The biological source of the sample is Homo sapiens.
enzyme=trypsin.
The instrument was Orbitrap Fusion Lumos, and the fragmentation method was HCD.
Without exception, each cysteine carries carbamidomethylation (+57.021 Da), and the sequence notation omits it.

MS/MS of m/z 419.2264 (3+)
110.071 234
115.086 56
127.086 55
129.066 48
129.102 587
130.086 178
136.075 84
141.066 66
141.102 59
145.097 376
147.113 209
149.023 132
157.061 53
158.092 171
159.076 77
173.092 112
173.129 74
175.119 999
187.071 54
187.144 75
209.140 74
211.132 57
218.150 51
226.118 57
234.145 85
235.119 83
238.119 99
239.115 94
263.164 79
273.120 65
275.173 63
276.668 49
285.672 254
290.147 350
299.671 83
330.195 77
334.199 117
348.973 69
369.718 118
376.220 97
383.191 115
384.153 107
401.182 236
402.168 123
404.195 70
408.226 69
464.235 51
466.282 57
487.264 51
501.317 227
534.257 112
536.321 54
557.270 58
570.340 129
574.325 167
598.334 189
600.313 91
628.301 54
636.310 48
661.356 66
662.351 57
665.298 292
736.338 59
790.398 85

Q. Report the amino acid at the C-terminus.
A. That is lysine (K).

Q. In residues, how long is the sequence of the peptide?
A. 12 residues in total.

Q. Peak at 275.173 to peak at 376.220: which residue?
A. The step is 101.047; threonine (T) has residue mass 101.048 and matches it.

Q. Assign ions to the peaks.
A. 147.113 = y1+ +K, 218.150 = y2+ +A, 275.173 = y3+ +G, 376.220 = y4+ +T, 574.325 = y6+ +PT, 661.356 = y7+ +S, 790.398 = y8+ +E, 464.235 = y9++ +H, 466.282 = b4+, 129.102 = y1-H2O+, 130.086 = y1-NH3+, 110.071 = H immonium

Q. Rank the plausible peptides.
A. KVTHESPTTGAK (99%)

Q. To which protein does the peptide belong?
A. BTB/POZ domain-containing protein 2 (BTBD2, Q9BX70), residues 485 to 496.

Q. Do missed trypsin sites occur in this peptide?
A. 1 missed, following K1.